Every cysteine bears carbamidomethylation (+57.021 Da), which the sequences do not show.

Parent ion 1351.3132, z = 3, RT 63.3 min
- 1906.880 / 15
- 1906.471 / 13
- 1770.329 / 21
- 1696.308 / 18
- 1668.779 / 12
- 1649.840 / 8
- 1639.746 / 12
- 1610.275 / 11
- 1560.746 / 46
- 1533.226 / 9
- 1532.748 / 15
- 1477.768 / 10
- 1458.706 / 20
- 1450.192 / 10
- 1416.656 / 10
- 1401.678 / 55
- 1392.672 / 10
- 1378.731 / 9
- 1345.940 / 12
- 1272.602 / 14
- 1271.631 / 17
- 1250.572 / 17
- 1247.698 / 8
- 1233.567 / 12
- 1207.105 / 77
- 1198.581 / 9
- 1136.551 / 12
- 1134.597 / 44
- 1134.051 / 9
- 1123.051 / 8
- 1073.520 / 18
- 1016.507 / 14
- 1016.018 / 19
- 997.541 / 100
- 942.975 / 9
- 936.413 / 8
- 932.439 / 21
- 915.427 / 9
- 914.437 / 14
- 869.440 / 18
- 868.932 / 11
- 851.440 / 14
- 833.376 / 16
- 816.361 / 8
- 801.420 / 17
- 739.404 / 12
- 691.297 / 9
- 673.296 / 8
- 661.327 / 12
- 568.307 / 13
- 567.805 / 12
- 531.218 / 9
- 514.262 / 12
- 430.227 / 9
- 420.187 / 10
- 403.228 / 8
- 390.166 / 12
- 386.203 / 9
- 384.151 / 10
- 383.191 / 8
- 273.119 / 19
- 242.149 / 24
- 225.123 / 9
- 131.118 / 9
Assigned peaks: 430.227: y4+; 801.420: y7+ +TNR; 997.541: y9+ +PV; 1134.597: y10+ +H; 567.805: y10++; 1247.698: y11+ +I; 1378.731: y12+ +M; 1477.768: y13+ +V; 739.404: y13++; 1649.840: y15+ +GD; 868.932: y16++ +S; 1016.018: y18++ +FF; 1073.520: y19++ +D; 1123.051: y20++ +V; 1207.105: y22++ +PA; 1271.631: y23++ +E; 1401.678: y25++ +PY; 1458.706: y26++ +N; 1560.746: y28++ +GF; 1610.275: y29++ +V; 1696.308: y31++ +GD; 242.149: b2+ +LQ; 386.203: b4+ +SG; 514.262: b5+ +Q; 661.327: b6+ +F; 833.376: b8+ +GD; 932.439: b9+ +V; 1136.551: b11+ +GF; 1250.572: b12+ +N; 1639.746: b15+ +PYE; 1906.880: b18+ +PAV; 1198.581: y22-NH3++; 1392.672: y25-H2O++; 1450.192: y26-NH3++; 225.123: b2-NH3+; 816.361: b8-NH3+; 914.437: b9-H2O+; 915.427: b9-NH3+; 1233.567: b12-NH3+; 273.119: int. QSG; 383.191: int. PAVD; 390.166: int. PYE; 420.187: int. SGQF; 568.307: y10++ 13C; 869.440: y16++ 13C
Putative peptide: LQSGQFGDVGFNPYEPAVDFFSGDVMIHPVTNRPADK, probability 0.99
Modifications: none
Calculated monoisotopic mass: 4050.9211 Da
Precursor mass error: -0.8 ppm
Bond coverage: 22 of 36
From protein: Ribosome biogenesis protein BOP1 (BOP1, Q14137)
Location: 207-243
Precursor neutral mass: 4050.918 Da

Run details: Sample species: Homo sapiens. Digested with trypsin. Ion dissociation was performed by HCD.